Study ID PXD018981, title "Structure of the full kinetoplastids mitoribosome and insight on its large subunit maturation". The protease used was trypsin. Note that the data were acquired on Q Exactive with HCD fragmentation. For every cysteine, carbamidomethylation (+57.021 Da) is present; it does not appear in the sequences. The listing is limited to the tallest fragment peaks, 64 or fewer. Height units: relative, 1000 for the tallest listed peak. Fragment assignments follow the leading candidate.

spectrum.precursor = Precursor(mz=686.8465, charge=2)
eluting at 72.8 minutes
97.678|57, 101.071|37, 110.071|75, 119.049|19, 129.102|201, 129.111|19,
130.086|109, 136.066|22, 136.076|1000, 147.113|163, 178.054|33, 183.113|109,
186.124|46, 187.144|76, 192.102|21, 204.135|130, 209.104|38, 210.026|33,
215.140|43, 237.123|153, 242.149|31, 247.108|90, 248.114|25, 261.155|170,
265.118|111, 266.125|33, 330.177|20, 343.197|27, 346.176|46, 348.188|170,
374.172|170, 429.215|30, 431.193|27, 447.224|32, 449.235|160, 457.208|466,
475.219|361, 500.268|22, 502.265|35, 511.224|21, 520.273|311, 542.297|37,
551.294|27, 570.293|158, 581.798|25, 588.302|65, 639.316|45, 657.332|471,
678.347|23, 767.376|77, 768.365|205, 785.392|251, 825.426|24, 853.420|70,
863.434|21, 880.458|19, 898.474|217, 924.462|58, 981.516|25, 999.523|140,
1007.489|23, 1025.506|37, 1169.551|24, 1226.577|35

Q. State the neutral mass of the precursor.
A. 1371.678 Da [(m/z − 1.00728) × 2].

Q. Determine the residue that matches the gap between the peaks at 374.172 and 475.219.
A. Taking the difference yields 101.047, in agreement with threonine (T), residue mass 101.048.

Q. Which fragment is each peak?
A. {"immonium Q": 101.071, "immonium H": 110.071, "y1-H2O": 129.102, "y1-NH3": 130.086, "immonium Y": 136.076, "y1": 147.113, "a2": 183.113, "y2-H2O": 186.124, "int. TL-CO": 187.144, "y2": 204.135, "int. HA": 209.104, "int. TL": 215.140, "int. YT-CO": 237.123, "int. LQ": 242.149, "int. YT-H2O": 247.108, "y3": 261.155, "int. YT": 265.118, "int. QH": 266.125, "y4-H2O": 330.177, "int. TLQ": 343.197, "a3": 346.176, "y4": 348.188, "b3": 374.172, "a4": 447.224, "y5": 449.235, "b4-H2O": 457.208, "b4": 475.219, "y10++": 500.268, "y6-H2O": 502.265, "y6": 520.273, "b5-H2O": 570.293, "y11++": 581.798, "b5": 588.302, "y7-H2O": 639.316, "y7": 657.332, "y8-H2O": 767.376, "y8-NH3": 768.365, "y8": 785.392, "a7": 825.426, "b7": 853.420, "y9-H2O": 880.458, "y9": 898.474, "b8": 924.462, "y10-H2O": 981.516, "y10": 999.523, "b9-H2O": 1007.489, "b9": 1025.506, "b11": 1169.551, "b12": 1226.577}

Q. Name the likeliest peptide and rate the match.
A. (pyro)-QVYTLQHATSGGK (0.99)

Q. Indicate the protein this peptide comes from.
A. Uncharacterized protein (LtaPh_3008400, A0A640KT07, Leishmania tarentolae), residues 105 to 117.

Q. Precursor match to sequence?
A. The deviation from the calculated m/z of 686.8464 is +0.1 ppm.